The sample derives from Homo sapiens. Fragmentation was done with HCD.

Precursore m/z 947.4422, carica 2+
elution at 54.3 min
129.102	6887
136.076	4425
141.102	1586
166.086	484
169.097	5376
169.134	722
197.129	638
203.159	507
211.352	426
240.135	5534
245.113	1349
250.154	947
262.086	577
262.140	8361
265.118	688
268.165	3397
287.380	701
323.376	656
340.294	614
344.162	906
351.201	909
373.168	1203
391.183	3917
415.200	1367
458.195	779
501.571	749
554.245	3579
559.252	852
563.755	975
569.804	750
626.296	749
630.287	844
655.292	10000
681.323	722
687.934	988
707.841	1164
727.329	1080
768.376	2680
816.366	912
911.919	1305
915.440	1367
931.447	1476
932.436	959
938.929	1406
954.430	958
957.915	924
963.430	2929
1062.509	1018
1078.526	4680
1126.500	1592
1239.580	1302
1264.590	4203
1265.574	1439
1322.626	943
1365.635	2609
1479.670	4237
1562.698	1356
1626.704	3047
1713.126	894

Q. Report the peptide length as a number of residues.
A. Residue count: 15.

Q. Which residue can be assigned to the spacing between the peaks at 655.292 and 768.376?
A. Gap 113.084: leucine or isoleucine (L/I), residue mass 113.084.

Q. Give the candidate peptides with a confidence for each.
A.
#1 APVM[+15.9949]NTWFYITYEKD - 99%

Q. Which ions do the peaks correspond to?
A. y(5) at 655.29, y(2) at 262.14, b(2) at 169.10, y(8) at 1078.53, immonium Y at 136.08, y(11) at 1479.67, y(9) at 1264.59, y(3) at 391.18, y(4) at 554.25, b(3) at 268.17, y(12) at 1626.70, b(8) at 963.43, y(6) at 768.38, y(10) at 1365.64, b(9) at 1126.50, a(2) at 141.10, y(7) at 931.45, p-17(2+) at 938.93, b(4) at 415.20, p-64(2+) at 915.44, y(2)-17 at 245.11, y(14)(2+) at 911.92, b(10) at 1239.58, y(3)-18 at 373.17, b(9)-64 at 1062.51, b(3)-18 at 250.15, b(11)-18 at 1322.63, b(7) at 816.37, b(4)-64 at 351.20, int(PVM[+15.9949]) at 344.16, int(PVM[+15.9949]NT) at 559.25, b(6) at 630.29, int(PV-28) at 169.13, int(TY) at 265.12, int(PV) at 197.13, int(M[+15.9949]N) at 262.09

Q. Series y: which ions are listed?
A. y2, y3, y4, y5, y6, y7, y8, y9, y10, y11, y12 and y14.

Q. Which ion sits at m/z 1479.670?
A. It is y(11) at m/z 1479.670: the last 11 residues (NTWFYITYEKD), charge 1+.

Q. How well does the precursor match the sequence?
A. The computed m/z is 947.4400; the error is therefore +2.3 ppm.